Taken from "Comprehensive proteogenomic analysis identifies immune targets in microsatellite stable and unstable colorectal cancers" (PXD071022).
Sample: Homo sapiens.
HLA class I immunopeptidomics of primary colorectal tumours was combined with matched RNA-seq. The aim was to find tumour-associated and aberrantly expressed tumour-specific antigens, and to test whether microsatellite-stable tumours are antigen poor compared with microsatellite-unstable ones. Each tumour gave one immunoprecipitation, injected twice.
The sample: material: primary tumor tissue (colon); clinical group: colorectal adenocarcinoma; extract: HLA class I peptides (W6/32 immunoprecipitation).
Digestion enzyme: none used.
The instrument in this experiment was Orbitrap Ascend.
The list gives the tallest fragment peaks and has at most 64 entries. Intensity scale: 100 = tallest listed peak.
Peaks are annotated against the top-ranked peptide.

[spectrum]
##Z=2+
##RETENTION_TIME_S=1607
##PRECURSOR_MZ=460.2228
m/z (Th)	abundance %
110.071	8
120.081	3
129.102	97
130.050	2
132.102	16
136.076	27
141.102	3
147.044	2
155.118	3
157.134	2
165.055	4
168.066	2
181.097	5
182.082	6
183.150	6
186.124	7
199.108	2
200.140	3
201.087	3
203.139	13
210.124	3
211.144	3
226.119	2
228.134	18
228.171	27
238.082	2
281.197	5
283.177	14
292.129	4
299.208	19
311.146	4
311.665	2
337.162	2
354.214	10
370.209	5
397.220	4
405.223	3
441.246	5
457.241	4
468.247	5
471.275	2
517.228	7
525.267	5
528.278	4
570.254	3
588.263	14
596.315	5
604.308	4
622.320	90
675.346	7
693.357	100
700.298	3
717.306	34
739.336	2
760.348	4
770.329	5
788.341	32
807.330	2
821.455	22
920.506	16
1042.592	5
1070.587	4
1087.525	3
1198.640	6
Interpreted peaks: {"y1 +L": 132.102, "y2 +A": 203.139, "b2 +KG": 186.124, "b5 +DSE": 517.228, "b6 +A": 588.263, "b7 +E": 717.306, "b8 +A": 788.341, "b6-H2O": 570.254, "b8-H2O": 770.329, "a8": 760.348}
ID: KGDSEAEAL
Confidence: 0.99
Close rivals: none
Precursor mass error: +1.7 ppm
Intensity explained: 18%
From protein: FK506-binding protein 15 (FKBP15, Q5T1M5)
Location: 1009-1017